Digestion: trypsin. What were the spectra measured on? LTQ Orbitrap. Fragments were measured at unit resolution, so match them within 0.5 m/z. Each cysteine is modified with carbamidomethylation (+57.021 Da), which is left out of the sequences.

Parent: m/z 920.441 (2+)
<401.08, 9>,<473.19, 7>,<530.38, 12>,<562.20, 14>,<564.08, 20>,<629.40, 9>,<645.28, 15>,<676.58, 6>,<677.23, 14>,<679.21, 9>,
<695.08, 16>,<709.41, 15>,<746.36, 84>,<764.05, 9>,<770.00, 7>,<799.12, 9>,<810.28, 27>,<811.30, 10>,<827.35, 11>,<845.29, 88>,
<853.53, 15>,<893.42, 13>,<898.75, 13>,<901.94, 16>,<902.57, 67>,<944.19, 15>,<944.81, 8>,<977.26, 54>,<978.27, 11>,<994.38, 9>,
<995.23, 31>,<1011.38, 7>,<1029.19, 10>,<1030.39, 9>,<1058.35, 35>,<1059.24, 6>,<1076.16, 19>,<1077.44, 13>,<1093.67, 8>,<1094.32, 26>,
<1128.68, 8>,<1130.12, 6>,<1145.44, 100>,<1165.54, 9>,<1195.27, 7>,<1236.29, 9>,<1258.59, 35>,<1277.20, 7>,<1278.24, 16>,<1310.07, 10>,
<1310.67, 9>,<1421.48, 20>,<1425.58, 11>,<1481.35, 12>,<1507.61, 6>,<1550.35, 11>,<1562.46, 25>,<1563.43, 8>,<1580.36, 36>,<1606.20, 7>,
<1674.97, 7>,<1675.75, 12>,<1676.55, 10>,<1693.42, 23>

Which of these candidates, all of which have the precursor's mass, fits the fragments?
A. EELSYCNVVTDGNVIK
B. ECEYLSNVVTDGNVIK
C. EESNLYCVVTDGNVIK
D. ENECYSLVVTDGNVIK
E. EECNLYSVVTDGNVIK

Which one? B, ECEYLSNVVTDGNVIK.

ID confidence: almost certain
Assignments:
401.08	b3-H2O
473.19	y4
564.08	b4-H2O
645.28	y6
677.23	b5-H2O
695.08	b5
746.36	y7
764.05	b6-H2O
827.35	y8-H2O
845.29	y8
944.19	y9
977.26	b8-H2O
978.27	b8-H2O isotope
995.23	b8
1058.35	y10
1059.24	y10 isotope
1076.16	b9-H2O
1094.32	b9
1145.44	y11
1195.27	b10
1258.59	y12
1421.48	y13
1481.35	b13
1562.46	b14-H2O
1563.43	b14-H2O isotope
1580.36	b14
1693.42	b15